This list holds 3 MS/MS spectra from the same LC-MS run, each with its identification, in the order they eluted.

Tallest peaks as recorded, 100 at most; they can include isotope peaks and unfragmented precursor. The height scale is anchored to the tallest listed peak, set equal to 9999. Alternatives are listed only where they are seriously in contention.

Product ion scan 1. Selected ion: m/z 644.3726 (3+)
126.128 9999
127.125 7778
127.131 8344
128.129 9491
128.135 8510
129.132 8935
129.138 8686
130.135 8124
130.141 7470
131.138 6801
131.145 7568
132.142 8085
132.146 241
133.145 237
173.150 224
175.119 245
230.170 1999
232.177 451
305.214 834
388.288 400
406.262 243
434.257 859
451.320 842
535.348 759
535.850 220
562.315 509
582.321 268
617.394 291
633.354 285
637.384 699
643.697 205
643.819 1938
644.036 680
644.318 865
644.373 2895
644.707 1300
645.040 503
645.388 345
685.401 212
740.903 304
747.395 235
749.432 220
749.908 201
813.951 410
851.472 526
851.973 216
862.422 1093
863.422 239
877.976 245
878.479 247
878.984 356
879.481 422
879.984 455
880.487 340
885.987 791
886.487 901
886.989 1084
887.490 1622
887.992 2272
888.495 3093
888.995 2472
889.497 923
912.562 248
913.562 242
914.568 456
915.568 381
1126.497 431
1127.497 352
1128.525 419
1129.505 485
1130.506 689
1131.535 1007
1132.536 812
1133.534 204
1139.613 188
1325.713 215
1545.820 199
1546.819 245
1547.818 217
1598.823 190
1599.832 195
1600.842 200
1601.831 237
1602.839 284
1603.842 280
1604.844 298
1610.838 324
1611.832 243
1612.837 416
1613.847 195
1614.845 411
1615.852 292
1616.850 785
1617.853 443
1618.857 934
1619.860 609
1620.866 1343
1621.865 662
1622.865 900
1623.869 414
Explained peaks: 126.128 tag reporter, 127.125 tag reporter, 127.131 tag reporter, 128.129 tag reporter, 128.135 tag reporter, 129.132 tag reporter, 129.138 tag reporter, 130.135 tag reporter, 130.141 tag reporter, 131.138 tag reporter, 131.145 tag reporter, 132.142 tag reporter, 132.146 tag reporter, 133.145 tag reporter, 305.214 whole tag, 406.262 a1, 434.257 b1, 451.320 y1, 535.348 y4^2, 535.850 y4^2+i, 562.315 b2, 633.354 b3, 637.384 y3, 644.373 p^3, 644.707 p^3+i, 645.040 p^3+2i, 685.401 y7^2, 740.903 b8^2, 747.395 b4, 749.432 y8^2, 862.422 b5, 863.422 b5+i
Suggested sequence: (tmtpro)-EQANDK(tmtpro)GEK(tmtpro)
Est. probability: 99%
Mods: a TMTpro tag on the N-terminus, a TMTpro tag on K6 and a TMTpro tag on K9
Theoretical neutral mass: 1930.0941 Da
Error: +0.9 ppm
Explained intensity: 73%

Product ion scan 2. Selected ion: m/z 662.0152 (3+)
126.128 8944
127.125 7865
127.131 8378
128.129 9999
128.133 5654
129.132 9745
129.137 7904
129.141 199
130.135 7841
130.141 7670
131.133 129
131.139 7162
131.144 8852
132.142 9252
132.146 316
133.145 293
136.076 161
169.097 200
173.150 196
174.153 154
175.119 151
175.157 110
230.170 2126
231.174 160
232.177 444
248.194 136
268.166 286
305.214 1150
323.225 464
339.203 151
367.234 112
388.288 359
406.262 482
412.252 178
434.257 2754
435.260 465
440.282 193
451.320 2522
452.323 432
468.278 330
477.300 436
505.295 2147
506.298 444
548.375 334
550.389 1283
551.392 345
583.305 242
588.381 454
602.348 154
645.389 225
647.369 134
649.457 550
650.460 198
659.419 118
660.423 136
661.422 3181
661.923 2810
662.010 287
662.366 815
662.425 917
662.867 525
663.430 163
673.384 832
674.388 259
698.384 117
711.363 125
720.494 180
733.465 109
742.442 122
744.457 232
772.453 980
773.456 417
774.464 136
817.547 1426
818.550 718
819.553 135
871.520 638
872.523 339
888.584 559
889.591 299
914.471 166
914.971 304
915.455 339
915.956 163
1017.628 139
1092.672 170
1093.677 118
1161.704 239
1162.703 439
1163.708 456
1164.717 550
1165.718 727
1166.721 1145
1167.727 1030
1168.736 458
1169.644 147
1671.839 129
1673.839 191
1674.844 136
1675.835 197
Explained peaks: 126.128 tag reporter, 127.125 tag reporter, 127.131 tag reporter, 128.129 tag reporter, 128.133 tag reporter, 129.132 tag reporter, 129.137 tag reporter, 129.141 tag reporter, 130.135 tag reporter, 130.141 tag reporter, 131.133 tag reporter, 131.139 tag reporter, 131.144 tag reporter, 132.142 tag reporter, 132.146 tag reporter, 133.145 tag reporter, 136.076 Imm-Y, 305.214 whole tag, 412.252 y4^2, 440.282 a1, 451.320 y1, 452.323 y1+i, 468.278 b1, 662.010 p^3
Suggested sequence: (tmtpro)-YFSGETGDRESK(tmtpro)
Est. probability: 90%
Mods: a TMTpro tag on the N-terminus and a TMTpro tag on K12
Theoretical neutral mass: 1983.0195 Da
Error: +2.2 ppm
Explained intensity: 73%
Likely interfering peptide: (tmtpro)-EAPAVVK(tmtpro) (2+), giving 505.295 b2, 550.389 y2, 602.348 b3, 649.457 y3, 673.384 b4, 720.494 y4, 772.453 b5, 817.547 y5, 871.520 b6, 888.584 y6

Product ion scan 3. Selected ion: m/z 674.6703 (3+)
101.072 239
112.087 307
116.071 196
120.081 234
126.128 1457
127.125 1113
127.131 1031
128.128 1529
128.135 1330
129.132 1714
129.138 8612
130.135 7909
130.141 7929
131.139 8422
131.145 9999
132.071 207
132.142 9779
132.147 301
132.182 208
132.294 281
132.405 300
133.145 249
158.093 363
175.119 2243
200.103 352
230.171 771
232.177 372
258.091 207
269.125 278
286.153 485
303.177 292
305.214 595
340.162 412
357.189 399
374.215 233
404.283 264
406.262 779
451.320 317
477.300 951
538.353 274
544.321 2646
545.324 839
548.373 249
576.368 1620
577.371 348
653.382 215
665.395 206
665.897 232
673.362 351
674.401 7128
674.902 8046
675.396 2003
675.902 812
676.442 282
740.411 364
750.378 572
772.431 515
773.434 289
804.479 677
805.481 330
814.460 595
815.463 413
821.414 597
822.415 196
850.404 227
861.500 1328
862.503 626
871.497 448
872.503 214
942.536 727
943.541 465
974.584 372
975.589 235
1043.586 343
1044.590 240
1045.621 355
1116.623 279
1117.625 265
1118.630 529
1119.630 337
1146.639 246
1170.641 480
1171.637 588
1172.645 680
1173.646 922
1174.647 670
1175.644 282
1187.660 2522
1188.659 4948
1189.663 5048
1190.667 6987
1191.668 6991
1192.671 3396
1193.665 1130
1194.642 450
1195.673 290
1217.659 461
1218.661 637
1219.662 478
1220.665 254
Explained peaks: 120.081 Imm-F, 126.128 tag reporter, 127.125 tag reporter, 127.131 tag reporter, 128.128 tag reporter, 128.135 tag reporter, 129.132 tag reporter, 129.138 tag reporter, 130.135 tag reporter, 130.141 tag reporter, 131.139 tag reporter, 131.145 tag reporter, 132.142 tag reporter, 132.147 tag reporter, 133.145 tag reporter, 305.214 whole tag, 404.283 b1, 451.320 y1, 538.353 y2, 653.382 y3, 740.411 y4, 750.378 b4, 821.414 b5, 822.415 b5+i
Suggested sequence: (tmtpro)-VC(cam)GEAPC(cam)GFSDSK(tmtpro)
Est. probability: 90%
Mods: a TMTpro tag on the N-terminus, carbamidomethylation on C2, carbamidomethylation on C7 and a TMTpro tag on K13
Theoretical neutral mass: 2020.9843 Da
Error: +2.3 ppm
Explained intensity: 44%
Protein: Metal tolerance protein 1 (MTP1, Q9ZT63)
Protein's organism: Arabidopsis thaliana

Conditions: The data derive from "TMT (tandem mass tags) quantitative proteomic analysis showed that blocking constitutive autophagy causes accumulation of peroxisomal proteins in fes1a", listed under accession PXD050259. The sample originates from Arabidopsis thaliana. The sample: material: seedlings; medium: MS solid medium. The peptides result from digestion with trypsin. Mass spectrometer Q Exactive HF, fragmentation HCD.